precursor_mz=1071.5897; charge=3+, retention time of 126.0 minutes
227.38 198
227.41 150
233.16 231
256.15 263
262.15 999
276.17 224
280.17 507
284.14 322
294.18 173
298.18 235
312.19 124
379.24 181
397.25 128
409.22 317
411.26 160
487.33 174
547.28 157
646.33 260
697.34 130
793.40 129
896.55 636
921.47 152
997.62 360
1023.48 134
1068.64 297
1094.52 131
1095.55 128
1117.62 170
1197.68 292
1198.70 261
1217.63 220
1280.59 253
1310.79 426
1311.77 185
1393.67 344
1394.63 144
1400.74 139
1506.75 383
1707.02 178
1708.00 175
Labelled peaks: y4 487.33; y8 896.55; y9 997.62; y10 1068.64; y11 1197.68; y12 1310.79; y16 1707.02; b6 646.33; b7 793.40; b9 1023.48; b10 1094.52; b12 1280.59; b13 1393.67; b14 1506.75; int. PVT-H2O 280.17; int. PVT 298.18; int. PVTV 397.25; int. IPVT 411.26
Peptide call: VGM[Oxidation]TQIFTEAGELIPVTVIEATPNVVLQVK
Confidence: fairly confident, 90%
Calculated monoisotopic mass: 3211.7414 Da
Explained intensity: 50%
Backbone bonds with an ion: 13 of 29
Protein's organism: Streptococcus pneumoniae
Measured neutral mass: 3211.747 Da
Order not fixed by the main ion series: V1-I6, T8-E9, G11-E12, P15-V18, P23-V26, L27-K30

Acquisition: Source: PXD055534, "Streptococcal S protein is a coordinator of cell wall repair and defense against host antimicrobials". The sample was obtained from Streptococcus pneumoniae D39. The study examines how the conserved streptococcal S protein (Ess) coordinates cell wall repair and modification in Streptococcus pneumoniae. Proteins interacting with the S protein were identified by GFP-Trap pull-down of a GFP-Ess fusion strain compared with a strain expressing GFP alone as a negative control, followed by LC-MS/MS. Cells grown in C+Y to OD600 0.2, detergent lysis and sonication, GFP-Trap pull-down; on-bead miST digestion (deoxycholate, chloroacetamide, Trypsin/LysC), SCX desalting; LC-MS/MS on Orbitrap Exploris 480. Experimental condition: strain: D39; material: cell lysate; medium: C+Y medium; time: exponential phase (OD600 0.2); extract: GFP-Trap pull-down. Proteolysis: trypsin. Spectra from Orbitrap Exploris 480.